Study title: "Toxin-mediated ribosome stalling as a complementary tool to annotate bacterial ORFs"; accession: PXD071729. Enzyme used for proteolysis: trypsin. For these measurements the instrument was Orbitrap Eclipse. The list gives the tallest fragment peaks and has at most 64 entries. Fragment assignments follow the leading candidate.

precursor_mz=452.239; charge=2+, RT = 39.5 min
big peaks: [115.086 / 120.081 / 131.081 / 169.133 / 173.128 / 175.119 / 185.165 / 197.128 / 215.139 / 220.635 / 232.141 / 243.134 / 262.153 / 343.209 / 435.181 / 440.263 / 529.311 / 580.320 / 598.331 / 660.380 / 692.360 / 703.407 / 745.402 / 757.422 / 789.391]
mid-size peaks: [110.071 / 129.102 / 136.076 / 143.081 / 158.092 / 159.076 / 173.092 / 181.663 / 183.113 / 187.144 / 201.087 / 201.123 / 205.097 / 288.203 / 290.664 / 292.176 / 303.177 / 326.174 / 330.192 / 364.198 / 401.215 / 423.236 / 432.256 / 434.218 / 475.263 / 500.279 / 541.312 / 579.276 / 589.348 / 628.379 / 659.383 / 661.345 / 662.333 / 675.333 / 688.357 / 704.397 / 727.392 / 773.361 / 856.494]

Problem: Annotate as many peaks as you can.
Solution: 175.119 is y_1, 343.209 is y_3, 440.263 is y_4, 220.635 is y_4²⁺, 541.312 is y_5, 598.331 is y_6, 745.402 is y_7, 159.076 is b_2, 158.092 is y_1-NH3, 423.236 is y_4-NH3, 262.153 is y_5-H2O²⁺, 580.320 is y_6-H2O, 290.664 is y_6-H2O²⁺, 727.392 is y_7-H2O, 364.198 is y_7-H2O²⁺, 131.081 is a_2, 120.081 is imm F

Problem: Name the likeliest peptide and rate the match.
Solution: SAFGTPPAR [0.99]

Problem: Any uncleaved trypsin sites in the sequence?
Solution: Missed cleavages: none.

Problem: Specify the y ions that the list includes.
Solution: y1, y3, y4, y5, y6 and y7.